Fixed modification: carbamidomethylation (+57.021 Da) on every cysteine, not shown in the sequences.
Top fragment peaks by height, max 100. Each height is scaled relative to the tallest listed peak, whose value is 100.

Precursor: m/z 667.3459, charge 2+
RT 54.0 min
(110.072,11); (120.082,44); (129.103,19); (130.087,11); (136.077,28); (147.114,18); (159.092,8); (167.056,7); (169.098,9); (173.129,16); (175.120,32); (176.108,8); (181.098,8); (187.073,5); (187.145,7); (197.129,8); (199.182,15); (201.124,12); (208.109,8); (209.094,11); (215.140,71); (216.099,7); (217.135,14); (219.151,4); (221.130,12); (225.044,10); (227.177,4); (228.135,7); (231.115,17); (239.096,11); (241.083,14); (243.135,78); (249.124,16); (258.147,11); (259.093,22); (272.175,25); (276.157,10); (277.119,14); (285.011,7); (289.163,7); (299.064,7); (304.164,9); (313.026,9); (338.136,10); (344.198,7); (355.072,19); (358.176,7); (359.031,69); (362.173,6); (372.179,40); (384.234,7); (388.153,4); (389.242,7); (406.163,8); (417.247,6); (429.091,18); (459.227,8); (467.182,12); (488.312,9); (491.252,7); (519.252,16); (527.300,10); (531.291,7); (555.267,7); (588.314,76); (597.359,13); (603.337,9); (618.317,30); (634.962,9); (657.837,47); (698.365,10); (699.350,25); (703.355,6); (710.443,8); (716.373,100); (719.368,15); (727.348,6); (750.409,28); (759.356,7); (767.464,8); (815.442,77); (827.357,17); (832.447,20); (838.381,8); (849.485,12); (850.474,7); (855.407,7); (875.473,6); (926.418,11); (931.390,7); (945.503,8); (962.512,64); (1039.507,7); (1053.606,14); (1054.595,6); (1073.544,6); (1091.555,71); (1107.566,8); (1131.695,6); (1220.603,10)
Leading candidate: LEEFVQGNLER
Probability correct: 99%
Monoisotopic mass: 1332.6674 Da
Error: +7.4 ppm
Backbone bonds with an ion: 10 of 10
Protein's organism: Homo sapiens
Observed mass: 1332.677 Da
Fragment matches: y6 = 716.373; b2 = 243.135; y7 = 815.442; y5 = 588.314; a2 = 215.140; y9 = 1091.555; y8 = 962.512; Imm-F = 120.082; b3 = 372.179; y1 = 175.120; b5 = 618.317; y6-NH3 = 699.350; EE internal = 259.093; EF-CO internal = 249.124; b4 = 519.252; EE-H2O internal = 241.083; EF internal = 277.119; y10 = 1220.603; y6-H2O = 698.365; y2 = 304.164; EEF internal = 406.163; y4 = 531.291; a4 = 491.252; VQ internal = 228.135; y9-H2O = 1073.544; y3 = 417.247; EEF-H2O internal = 388.153

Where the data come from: Sample: Homo sapiens. Digest: trypsin. Fragmented using HCD.